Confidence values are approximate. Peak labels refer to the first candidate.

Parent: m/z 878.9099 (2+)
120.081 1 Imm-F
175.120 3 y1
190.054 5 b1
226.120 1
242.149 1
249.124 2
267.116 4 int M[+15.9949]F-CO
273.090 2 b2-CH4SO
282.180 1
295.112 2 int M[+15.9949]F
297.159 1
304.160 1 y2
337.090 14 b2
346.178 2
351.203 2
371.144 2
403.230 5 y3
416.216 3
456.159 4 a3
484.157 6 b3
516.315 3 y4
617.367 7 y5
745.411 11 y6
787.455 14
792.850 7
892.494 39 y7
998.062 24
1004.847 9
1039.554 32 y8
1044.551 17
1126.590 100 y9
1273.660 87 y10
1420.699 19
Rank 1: [+42.0106]-M[+15.9949]M[+15.9949]FFSFFQTLVER
Estimated confidence: 99%
Modifications: acetylation on the N-terminus, oxidation on M1 and oxidation on M2; Elemental formula: C82H117N17O22S2; Theoretical neutral mass: 1755.8001 Da; Error: +3.0 ppm; Explained intensity: 75%; Bond coverage: 12 of 12; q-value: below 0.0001; Taxon: Toxoplasma gondii; Residues the ladder does not order: none

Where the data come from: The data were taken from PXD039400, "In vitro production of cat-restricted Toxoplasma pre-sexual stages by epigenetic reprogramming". The study covers Homo sapiens and Toxoplasma gondii RH. Proteolytic enzyme: trypsin. Measured on Q Exactive HF.